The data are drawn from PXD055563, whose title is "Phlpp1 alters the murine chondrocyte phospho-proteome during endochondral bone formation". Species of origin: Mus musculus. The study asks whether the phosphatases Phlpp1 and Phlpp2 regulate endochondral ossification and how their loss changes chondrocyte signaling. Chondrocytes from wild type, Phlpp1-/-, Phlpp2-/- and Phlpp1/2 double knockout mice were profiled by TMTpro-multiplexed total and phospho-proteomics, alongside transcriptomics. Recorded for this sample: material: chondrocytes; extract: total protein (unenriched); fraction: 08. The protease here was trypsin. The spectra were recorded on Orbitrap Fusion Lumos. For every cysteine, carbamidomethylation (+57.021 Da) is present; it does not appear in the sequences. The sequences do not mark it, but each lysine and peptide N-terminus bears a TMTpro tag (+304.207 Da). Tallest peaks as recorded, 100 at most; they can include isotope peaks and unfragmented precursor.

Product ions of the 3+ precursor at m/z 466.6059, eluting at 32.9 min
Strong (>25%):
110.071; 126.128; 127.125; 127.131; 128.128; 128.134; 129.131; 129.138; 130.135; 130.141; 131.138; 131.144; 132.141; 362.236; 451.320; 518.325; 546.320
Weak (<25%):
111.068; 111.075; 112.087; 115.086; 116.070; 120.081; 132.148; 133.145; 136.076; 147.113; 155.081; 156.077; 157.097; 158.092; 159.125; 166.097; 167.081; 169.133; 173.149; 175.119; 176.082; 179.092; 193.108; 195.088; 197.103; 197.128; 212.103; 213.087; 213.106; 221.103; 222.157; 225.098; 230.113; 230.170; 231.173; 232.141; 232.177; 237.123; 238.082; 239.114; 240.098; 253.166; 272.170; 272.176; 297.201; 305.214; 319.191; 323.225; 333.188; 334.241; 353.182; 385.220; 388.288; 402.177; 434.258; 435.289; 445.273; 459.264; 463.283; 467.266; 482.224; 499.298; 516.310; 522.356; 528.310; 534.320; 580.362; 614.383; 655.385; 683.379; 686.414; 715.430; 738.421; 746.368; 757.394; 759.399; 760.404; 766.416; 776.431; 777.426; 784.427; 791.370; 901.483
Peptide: GPSHTYK - 90%
Modifications: only the fixed ones
Theoretical neutral mass: 1396.7960 Da
Error: -0.1 ppm
Share of listed intensity explained: 85%
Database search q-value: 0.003
Species: Mus musculus
Observed mass: 1396.796 Da
Order taken from the database: P2-S3
Matched peaks: immonium H 110.071; immonium H M+1 111.075; reporter ion 126.128; reporter ion 127.125; reporter ion 127.131; reporter ion 128.128; reporter ion 128.134; reporter ion 129.131; reporter ion 129.138; reporter ion 130.135; reporter ion 130.141; reporter ion 131.138; reporter ion 131.144; reporter ion 132.141; reporter ion 132.148; reporter ion 133.145; immonium Y 136.076; int(SH-CO) 197.103; int(HT-H2O) 221.103; int(SH) 225.098; int(HT) 239.114; intact tag 305.214; b4-H2O++ 333.188; a1 334.241; b1 362.236; int(HTY) 402.177; y1 451.320; a3 518.325; b3-H2O 528.310; b3 546.320; y2 614.383; a4 655.385; b4 683.379; y3 715.430; b5-H2O 766.416; b5 784.427